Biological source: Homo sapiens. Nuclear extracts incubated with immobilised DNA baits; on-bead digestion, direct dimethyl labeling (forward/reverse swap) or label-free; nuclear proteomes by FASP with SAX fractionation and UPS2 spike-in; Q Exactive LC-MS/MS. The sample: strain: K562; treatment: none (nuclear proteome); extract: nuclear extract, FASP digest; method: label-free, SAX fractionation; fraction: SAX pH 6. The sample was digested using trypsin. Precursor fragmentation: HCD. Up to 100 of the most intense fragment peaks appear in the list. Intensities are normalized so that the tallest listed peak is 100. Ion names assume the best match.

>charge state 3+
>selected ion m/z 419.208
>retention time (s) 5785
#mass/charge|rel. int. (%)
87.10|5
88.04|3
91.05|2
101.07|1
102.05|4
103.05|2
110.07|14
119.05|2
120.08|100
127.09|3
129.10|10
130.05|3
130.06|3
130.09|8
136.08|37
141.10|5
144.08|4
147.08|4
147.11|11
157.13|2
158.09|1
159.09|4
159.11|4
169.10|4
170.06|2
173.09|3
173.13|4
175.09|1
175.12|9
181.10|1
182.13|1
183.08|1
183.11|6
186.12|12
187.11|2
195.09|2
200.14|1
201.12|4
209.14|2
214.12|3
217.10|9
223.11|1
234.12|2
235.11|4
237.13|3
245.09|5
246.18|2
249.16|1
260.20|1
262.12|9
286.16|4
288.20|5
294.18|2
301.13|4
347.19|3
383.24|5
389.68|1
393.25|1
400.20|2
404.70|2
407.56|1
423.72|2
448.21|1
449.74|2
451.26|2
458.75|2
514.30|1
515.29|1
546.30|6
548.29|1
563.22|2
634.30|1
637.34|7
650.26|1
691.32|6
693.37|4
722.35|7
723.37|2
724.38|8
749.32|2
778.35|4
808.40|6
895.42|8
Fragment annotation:
mz,ion
110.07,imm H
120.08,imm F
129.10,y1-18
130.09,y1-17
136.08,imm Y
147.11,y1
159.11,VS-28 internal
169.10,VS-18 internal
186.12,NV-28 internal
187.11,VS internal
209.14,HV-28 internal
214.12,NV internal
234.12,a2
237.13,HV internal
245.09,b2-17
246.18,y2
262.12,b2
301.13,YH internal
347.19,y5^2
383.24,y3
400.20,YHV internal
404.70,y6^2
546.30,y4
563.22,N[+0.9840]FYH internal
693.37,y5
808.40,y6
895.42,y7
Possible identities:
1) FNVSN[+0.9840]FYHVK - 0.99
Molecular formula: C60H82N14O16 | Bond coverage: 8 of 9 | Source protein: RING-type E3 ubiquitin-protein ligase PPIL2 (PPIL2, Q13356) | Residues: 167-176 | Species: Homo sapiens | Measured neutral mass: 1254.602 Da | Residues whose order the peaks leave open: F1-N2